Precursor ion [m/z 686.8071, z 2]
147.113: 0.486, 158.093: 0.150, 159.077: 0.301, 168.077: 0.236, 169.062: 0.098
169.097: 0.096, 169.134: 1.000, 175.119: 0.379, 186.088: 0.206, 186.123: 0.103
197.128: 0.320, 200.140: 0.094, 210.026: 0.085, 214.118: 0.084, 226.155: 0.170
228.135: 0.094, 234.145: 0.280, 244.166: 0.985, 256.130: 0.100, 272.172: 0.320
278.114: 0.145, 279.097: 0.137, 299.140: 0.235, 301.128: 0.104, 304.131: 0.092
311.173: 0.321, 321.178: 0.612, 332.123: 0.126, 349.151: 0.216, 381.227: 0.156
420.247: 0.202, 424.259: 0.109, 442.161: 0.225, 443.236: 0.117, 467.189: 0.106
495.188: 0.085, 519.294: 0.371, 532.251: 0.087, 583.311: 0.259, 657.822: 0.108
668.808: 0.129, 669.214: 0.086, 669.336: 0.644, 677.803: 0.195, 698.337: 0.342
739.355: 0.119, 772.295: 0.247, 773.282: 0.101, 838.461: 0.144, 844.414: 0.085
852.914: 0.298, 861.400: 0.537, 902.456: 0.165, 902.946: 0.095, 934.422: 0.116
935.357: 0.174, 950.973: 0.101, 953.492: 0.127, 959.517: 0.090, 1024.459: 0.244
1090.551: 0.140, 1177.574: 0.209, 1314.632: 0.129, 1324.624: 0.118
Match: QGYYYDYVSSK (0.99)
Mods: none
Calculated monoisotopic mass: 1371.5983 Da
Cleavages seen: 9 of 10
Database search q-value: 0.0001
Species: Bombyx mori
Order taken from the database: Q1-G2
Peak assignments: 321.178 is y3, 861.400 is y7, 147.113 is y1, 698.337 is y6, 234.145 is y2, 583.311 is y5, 772.295 is b6-H2O, 1024.459 is y8, 168.077 is b2-H2O, 442.161 is internal YYD, 349.151 is b3, 186.088 is b2, 420.247 is y4, 677.803 is precursor-H2O²⁺, 935.357 is b7-H2O, 158.093 is a2, 332.123 is b3-NH3, 773.282 is b6-NH3, 169.062 is b2-NH3, 495.188 is b4-NH3

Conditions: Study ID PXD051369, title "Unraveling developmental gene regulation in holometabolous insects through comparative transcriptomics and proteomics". The sample originates from Bombyx mori. Sample conditions: material: whole animal; time: egg, freshly laid (white); stage: egg. For digestion, trypsin was used. Instrument: Orbitrap Exploris 480 (fragmentation by HCD).